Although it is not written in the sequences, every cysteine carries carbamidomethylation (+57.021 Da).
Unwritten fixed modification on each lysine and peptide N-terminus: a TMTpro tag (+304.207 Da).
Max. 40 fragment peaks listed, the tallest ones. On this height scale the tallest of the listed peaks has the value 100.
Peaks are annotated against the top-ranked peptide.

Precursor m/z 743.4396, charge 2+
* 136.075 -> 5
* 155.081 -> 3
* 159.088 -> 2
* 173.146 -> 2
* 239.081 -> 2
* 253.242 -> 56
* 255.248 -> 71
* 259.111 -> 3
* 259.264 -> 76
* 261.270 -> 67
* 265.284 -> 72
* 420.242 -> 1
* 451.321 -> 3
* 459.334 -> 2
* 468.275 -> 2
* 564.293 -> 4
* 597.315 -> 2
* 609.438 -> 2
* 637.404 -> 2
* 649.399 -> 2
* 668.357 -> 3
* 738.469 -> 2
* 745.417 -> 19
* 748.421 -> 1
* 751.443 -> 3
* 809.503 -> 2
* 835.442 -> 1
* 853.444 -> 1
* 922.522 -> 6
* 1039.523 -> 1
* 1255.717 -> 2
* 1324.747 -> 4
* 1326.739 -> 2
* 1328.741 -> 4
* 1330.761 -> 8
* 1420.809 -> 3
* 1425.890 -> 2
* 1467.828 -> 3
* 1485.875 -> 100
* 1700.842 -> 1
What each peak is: 451.321 -> y1 | 738.469 -> y4 | 809.503 -> y5 | 564.293 -> b3 | 748.421 -> b5 | 835.442 -> b6 | 1485.875 -> precursor
Interpretation: SGDIASSLK (confidence 0.90)
Mass error: -3.3 ppm
Explained intensity: 21%
Order taken from the database: S1-D3, S7-L8

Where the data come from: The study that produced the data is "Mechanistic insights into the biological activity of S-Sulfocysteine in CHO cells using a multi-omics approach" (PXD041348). Taxonomy: Cricetulus griseus. Conditions of this sample: run type: fraction series; strain: CHO-K1 GS; material: cells; extract: tryptic peptides, high pH reversed-phase fraction; fraction: fraction 3. The peptides result from digestion with trypsin. Tandem mass spectra were obtained on timsTOF Pro.